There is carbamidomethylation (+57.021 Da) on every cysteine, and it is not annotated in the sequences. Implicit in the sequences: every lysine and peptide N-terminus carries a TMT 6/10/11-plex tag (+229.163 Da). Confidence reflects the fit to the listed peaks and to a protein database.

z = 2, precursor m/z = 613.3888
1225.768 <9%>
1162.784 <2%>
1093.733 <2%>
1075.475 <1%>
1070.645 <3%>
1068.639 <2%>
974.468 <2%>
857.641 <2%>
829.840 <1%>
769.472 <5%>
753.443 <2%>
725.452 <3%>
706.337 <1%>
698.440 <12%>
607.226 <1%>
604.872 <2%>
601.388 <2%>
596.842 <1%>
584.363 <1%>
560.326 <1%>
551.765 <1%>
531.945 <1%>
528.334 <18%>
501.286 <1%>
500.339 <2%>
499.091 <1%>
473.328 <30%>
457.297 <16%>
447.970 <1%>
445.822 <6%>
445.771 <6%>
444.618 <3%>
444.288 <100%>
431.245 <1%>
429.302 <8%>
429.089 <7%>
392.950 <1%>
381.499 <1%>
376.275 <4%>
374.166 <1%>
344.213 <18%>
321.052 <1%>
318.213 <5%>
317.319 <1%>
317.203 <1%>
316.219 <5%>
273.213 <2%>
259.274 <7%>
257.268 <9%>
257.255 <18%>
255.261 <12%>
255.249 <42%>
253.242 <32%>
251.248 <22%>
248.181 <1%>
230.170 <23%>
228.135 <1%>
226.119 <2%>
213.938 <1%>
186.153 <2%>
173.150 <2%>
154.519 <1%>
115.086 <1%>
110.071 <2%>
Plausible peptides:
1) NLAPQPK	very high, 99%
Modified residues: only the fixed ones
Formula: C50[13C]8H98N12[15N]2O14
Share of listed intensity explained: 34%
Bond coverage: 6 of 6
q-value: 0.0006
From protein: LLGL scribble cell polarity complex component 1 (A0A3Q2G7E5)
Organism: Cyprinodon variegatus
Observed mass: 1224.763 Da
Peaks accounted for: tag ion (230.170) | a1 (316.219) | b1 (344.213) | y1 (376.275) | a2 (429.302) | b2 (457.297) | y2 (473.328) | a3 (500.339) | b3 (528.334) | y3-NH3 (584.363) | y3 (601.388) | prec-NH3^2 (604.872) | y4 (698.440) | a5 (725.452) | b5 (753.443) | y5 (769.472) | prec (1225.768)

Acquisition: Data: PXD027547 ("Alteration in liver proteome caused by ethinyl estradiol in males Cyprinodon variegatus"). Source organism: Cyprinodon variegatus. Peptides were produced with trypsin as the protease. For these measurements the instrument was LTQ Orbitrap Elite.